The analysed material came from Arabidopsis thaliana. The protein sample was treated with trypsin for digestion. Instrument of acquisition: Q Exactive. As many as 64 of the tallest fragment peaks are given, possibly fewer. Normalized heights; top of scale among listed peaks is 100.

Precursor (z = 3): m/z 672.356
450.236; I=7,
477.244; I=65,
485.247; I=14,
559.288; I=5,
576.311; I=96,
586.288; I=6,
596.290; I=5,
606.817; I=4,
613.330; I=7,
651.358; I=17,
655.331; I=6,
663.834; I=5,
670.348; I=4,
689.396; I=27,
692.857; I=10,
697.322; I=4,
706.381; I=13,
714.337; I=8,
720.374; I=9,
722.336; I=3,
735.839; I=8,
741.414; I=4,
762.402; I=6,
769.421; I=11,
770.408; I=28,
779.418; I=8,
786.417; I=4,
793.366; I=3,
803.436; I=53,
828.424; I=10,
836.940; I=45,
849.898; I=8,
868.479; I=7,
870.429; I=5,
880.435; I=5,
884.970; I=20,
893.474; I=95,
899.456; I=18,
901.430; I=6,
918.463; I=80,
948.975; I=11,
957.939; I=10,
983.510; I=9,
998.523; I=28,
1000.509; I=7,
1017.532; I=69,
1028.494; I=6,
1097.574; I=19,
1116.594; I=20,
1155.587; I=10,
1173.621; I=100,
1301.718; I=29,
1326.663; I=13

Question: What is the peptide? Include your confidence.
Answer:
1. TQLDQQKGVVDNLVSNTR: 99%

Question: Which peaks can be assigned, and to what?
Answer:
  450.236 b8++
  477.244 y4
  559.288 y5-NH3
  576.311 y5
  586.288 b5
  606.817 b11++
  651.358 y12++
  655.331 b12-NH3++
  663.834 b12++
  689.396 y6
  697.322 b6-NH3
  706.381 y13-H2O++
  714.337 b6
  720.374 b13++
  770.408 y14-H2O++
  779.418 y14++
  786.417 y7-NH3
  803.436 y7
  828.424 y15-NH3++
  836.940 y15++
  884.970 y16-NH3++
  893.474 y16++
  899.456 b8
  901.430 y8-NH3
  918.463 y8
  948.975 y17-NH3++
  998.523 b9
  1000.509 y9-NH3
  1017.532 y9
  1097.574 b10
  1116.594 y10
  1173.621 y11
  1301.718 y12
  1326.663 b12